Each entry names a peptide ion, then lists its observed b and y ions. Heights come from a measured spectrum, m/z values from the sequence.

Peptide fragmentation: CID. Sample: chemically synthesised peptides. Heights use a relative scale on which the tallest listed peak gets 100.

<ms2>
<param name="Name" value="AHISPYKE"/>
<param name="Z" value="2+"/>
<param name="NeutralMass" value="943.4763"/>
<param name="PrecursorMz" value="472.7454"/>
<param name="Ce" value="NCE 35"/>
<MZ>148.060 209.103 276.155 322.187 399.219 409.219 437.227 439.219 506.272 536.271 623.304 669.336 736.388 797.430</MZ>
<ab>8 94 13 67 9 22 32 3 2 27 84 68 100 16</ab>
<assignment>"y1" "b2" "y2" "b3" "b7++" "b4" "y7++" "y3" "b5" "y4" "y5" "b6" "y6" "b7"</assignment>
</ms2>

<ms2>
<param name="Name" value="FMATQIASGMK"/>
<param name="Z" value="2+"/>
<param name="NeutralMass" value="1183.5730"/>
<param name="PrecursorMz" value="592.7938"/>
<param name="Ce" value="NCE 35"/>
<MZ>278.153 279.116 335.175 350.153 418.221 422.207 451.201 453.739 493.244 579.260 606.328 692.344 734.387 763.381 835.434 850.413 906.471 907.434 1037.512 1038.475</MZ>
<ab>2 23 6 8 1 17 5 3 20 6 16 7 16 9 30 4 100 39 6 17</ab>
<assignment>"y2" "b2" "y3" "b3" "y8++" "y4" "b4" "y9++" "y5" "b5" "y6" "b6" "y7" "b7" "y8" "b8" "y9" "b9" "y10" "b10"</assignment>
</ms2>

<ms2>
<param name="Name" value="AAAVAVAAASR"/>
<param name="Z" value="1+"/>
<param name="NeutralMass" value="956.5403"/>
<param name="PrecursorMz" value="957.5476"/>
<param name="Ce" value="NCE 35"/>
<MZ>313.187 333.188 384.224 404.225 475.262 483.293 554.330 574.331 625.367 645.368 696.404 744.436 783.436 815.473 886.510</MZ>
<ab>34 7 100 18 16 56 90 15 75 16 32 12 5 12 5</ab>
<assignment>"b4" "y3" "b5" "y4" "y5" "b6" "b7" "y6" "b8" "y7" "b9" "y8" "b10" "y9" "y10"</assignment>
</ms2>

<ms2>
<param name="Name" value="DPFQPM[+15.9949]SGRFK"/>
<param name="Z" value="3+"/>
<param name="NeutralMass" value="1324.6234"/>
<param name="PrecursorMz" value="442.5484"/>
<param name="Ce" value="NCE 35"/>
<MZ>213.087 297.672 360.155 371.189 419.716 483.745 488.214 507.304 557.279 585.267 590.266 594.336 605.805 838.424</MZ>
<ab>9 1 11 2 100 14 13 1 82 1 2 4 5 7</ab>
<assignment>"b2" "y5++" "b3" "y6++" "y7++" "y8++" "b4" "y4" "y9++" "b5" "b10++" "y5" "y10++" "y7"</assignment>
</ms2>

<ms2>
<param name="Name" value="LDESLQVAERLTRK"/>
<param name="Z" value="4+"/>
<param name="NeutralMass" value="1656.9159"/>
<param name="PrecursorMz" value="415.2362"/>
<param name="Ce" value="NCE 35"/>
<MZ>229.118 291.847 324.870 337.227 358.161 367.556 401.748 404.262 434.261 437.267 445.193 486.801 515.618 550.830 558.277 650.888 686.336</MZ>
<ab>3 2 8 2 2 10 5 2 1 43 7 100 6 16 12 1 9</ab>
<assignment>"b2" "y7+++" "y8+++" "y5++" "b3" "y9+++" "y6++" "y3" "y11+++" "y7++" "b4" "y8++" "y13+++" "y9++" "b5" "y11++" "b6"</assignment>
</ms2>

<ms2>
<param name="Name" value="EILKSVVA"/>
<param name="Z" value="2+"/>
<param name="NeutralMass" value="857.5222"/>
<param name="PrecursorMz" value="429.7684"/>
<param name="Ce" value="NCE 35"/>
<MZ>189.123 243.134 286.176 308.705 356.218 375.224 385.245 503.319 616.403 670.413 769.482</MZ>
<ab>100 21 8 17 4 62 38 71 67 12 42</ab>
<assignment>"y2" "b2" "b5++" "y6++" "b3" "y4" "b7++" "y5" "y6" "b6" "b7"</assignment>
</ms2>

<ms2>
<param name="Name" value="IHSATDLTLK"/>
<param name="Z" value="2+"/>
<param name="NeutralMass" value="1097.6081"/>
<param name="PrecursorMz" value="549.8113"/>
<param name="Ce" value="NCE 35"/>
<MZ>251.150 338.182 361.245 474.329 493.269 589.356 625.294 690.403 761.440 839.426 848.472 952.510</MZ>
<ab>45 5 1 11 47 2 6 5 14 1 100 3</ab>
<assignment>"b2" "b3" "y3" "y4" "y9++" "y5" "b6" "y6" "y7" "b8" "y8" "b9"</assignment>
</ms2>

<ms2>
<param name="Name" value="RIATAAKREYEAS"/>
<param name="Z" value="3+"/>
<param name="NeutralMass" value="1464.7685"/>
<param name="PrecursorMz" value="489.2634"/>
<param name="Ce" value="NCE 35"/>
<MZ>177.087 270.192 292.679 341.230 434.777 441.719 442.277 469.193 477.238 499.299 513.314 563.280 580.830 584.352 598.799 645.352 655.341 680.870 754.337</MZ>
<ab>4 3 3 1 8 1 9 6 9 4 15 1 18 8 1 94 1 100 3</ab>
<assignment>"y2" "b2" "b6++" "b3" "b8++" "y7++" "b4" "y4" "y8++" "b9++" "b5" "y10++" "b10++" "b6" "y11++" "b11++" "y12++" "b12++" "y6"</assignment>
</ms2>

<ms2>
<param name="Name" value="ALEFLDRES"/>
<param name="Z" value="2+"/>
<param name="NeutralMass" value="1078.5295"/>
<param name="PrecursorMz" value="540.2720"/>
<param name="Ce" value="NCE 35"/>
<MZ>185.128 235.092 310.156 314.171 391.194 423.229 448.211 461.239 487.751 504.753 506.221 574.324 619.305 689.350 766.373 845.452 895.416 974.494</MZ>
<ab>30 6 2 24 16 10 22 31 100 7 71 31 52 8 72 31 52 22</ab>
<assignment>"b2" "y2" "y5++" "b3" "y3" "b7++" "y7++" "b4" "b8++" "y8++" "y4" "b5" "y5" "b6" "y6" "b7" "y7" "b8"</assignment>
</ms2>

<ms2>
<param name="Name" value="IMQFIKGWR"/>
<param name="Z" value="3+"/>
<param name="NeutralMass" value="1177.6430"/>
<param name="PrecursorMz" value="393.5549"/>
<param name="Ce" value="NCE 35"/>
<MZ>245.132 273.661 373.190 403.737 418.220 467.767 533.287 546.315</MZ>
<ab>7 2 1 2 4 82 100 1</ab>
<assignment>"b2" "y4++" "b3" "y6++" "y3" "y7++" "y8++" "y4"</assignment>
</ms2>

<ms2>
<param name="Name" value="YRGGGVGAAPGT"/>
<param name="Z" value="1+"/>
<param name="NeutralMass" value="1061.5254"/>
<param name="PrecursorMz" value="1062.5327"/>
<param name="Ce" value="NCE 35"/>
<MZ>320.172 345.177 377.193 416.214 434.215 473.235 491.236 572.304 590.305 629.325 647.326 686.347 718.363 743.368 789.400 886.453 899.469 943.474</MZ>
<ab>10 5 2 1 5 1 6 4 11 2 14 2 34 5 100 7 10 65</ab>
<assignment>"b2" "y4" "b3" "y5" "b4" "y6" "b5" "y7" "b6" "y8" "b7" "y9" "b8" "y10" "b9" "b10" "y11" "b11"</assignment>
</ms2>

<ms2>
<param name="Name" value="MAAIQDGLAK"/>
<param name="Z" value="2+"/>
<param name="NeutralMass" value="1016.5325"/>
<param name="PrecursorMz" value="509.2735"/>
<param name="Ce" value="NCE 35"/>
<MZ>203.085 218.150 274.122 316.174 331.234 372.716 387.206 388.255 408.235 443.753 503.282 630.292 631.341 744.425 800.397 815.462 871.434 886.499</MZ>
<ab>24 3 41 2 1 2 19 10 8 5 15 5 80 41 3 100 5 24</ab>
<assignment>"b2" "y2" "b3" "y6++" "y3" "y7++" "b4" "y4" "y8++" "y9++" "y5" "b6" "y6" "y7" "b8" "y8" "b9" "y9"</assignment>
</ms2>

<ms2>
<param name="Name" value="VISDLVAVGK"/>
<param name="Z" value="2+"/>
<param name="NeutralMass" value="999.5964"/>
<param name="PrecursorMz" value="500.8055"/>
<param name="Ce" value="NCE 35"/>
<MZ>204.134 213.160 300.192 303.203 374.240 394.729 415.219 451.271 473.308 528.303 586.392 627.371 698.408 701.419 788.451 797.477 901.535</MZ>
<ab>4 16 3 3 5 1 5 2 12 3 3 5 3 100 92 6 2</ab>
<assignment>"y2" "b2" "b3" "y3" "y4" "y8++" "b4" "y9++" "y5" "b5" "y6" "b6" "b7" "y7" "y8" "b8" "y9"</assignment>
</ms2>

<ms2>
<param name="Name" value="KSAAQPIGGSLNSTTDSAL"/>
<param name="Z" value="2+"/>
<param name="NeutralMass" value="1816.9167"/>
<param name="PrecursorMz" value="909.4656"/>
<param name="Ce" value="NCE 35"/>
<MZ>358.208 405.198 405.727 486.267 506.246 562.807 583.320 606.323 607.293 656.846 694.325 696.404 707.370 753.425 764.884 808.368 810.447 843.918 897.479 921.452 1008.484 1010.563 1065.506 1122.527 1124.606 1211.638 1235.611 1312.686 1332.664 1413.733 1460.723 1528.760 1531.760 1602.797</MZ>
<ab>10 3 1 46 5 3 3 1 5 1 8 66 3 17 26 51 12 96 8 5 5 25 11 45 30 13 2 21 100 10 10 3 4 2</ab>
<assignment>"b4" "y4" "b9++" "b5" "y5" "b12++" "b6" "b13++" "y6" "b14++" "y7" "b7" "b15++" "b8" "b16++" "y8" "b9" "b18++" "b10" "y9" "y10" "b11" "y11" "y12" "b12" "b13" "y13" "b14" "y14" "b15" "y15" "b16" "y16" "y17"</assignment>
</ms2>